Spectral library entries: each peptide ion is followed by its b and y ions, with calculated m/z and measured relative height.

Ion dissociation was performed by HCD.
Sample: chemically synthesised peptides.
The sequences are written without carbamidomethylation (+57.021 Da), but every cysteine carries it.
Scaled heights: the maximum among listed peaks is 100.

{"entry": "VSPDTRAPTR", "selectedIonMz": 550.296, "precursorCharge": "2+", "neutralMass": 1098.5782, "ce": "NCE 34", "Mz": [175.119, 187.108, 276.167, 300.682, 351.206, 373.219, 399.187, 408.720, 444.257, 457.246, 500.762, 656.336, 701.405, 727.373, 816.432, 913.485, 925.474, 1000.517], "RelativeIntensity": [16.7, 5.1, 0.3, 1.1, 100.0, 3.6, 0.2, 1.2, 7.7, 23.7, 12.6, 2.2, 1.1, 1.1, 0.6, 2.2, 4.9, 0.3], "annotation": ["y1+", "b2+", "y2+", "y5++", "y6++", "y3+", "b4+", "y7++", "y4+", "y8++", "y9++", "b6+", "y6+", "b7+", "y7+", "y8+", "b9+", "y9+"]}

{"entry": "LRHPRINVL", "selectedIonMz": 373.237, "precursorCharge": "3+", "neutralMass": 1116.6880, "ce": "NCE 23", "Mz": [132.102, 204.129, 231.170, 270.192, 330.706, 356.229, 387.248, 407.251, 444.270, 493.804, 502.809, 711.451], "RelativeIntensity": [20.2, 2.2, 1.8, 1.8, 2.7, 0.7, 0.8, 2.5, 100.0, 68.2, 1.5, 1.9], "annotation": ["y1+", "b3++", "y2+", "b2+", "b5++", "y6++", "b6++", "b3+", "b7++", "b8++", "y8++", "y6+"]}

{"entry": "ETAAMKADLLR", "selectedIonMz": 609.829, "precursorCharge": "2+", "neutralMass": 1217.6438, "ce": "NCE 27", "Mz": [175.119, 231.098, 288.203, 302.135, 358.227, 373.172, 401.287, 423.747, 459.265, 494.784, 504.212, 516.314, 545.308, 587.351, 632.307, 703.344, 715.446, 818.371, 846.487, 917.524, 931.455, 988.561, 1044.539, 1089.609], "RelativeIntensity": [24.2, 14.9, 4.6, 25.5, 6.6, 38.7, 53.1, 13.1, 35.6, 94.0, 13.5, 21.0, 62.5, 93.3, 2.9, 5.9, 100.0, 23.2, 81.7, 45.2, 1.8, 37.1, 6.6, 0.8], "annotation": ["y1+", "b2+", "y2+", "b3+", "y6++", "b4+", "y3+", "y7++", "y8++", "y9++", "b5+", "y4+", "y10++", "y5+", "b6+", "b7+", "y6+", "b8+", "y7+", "y8+", "b9+", "y9+", "b10+", "y10+"]}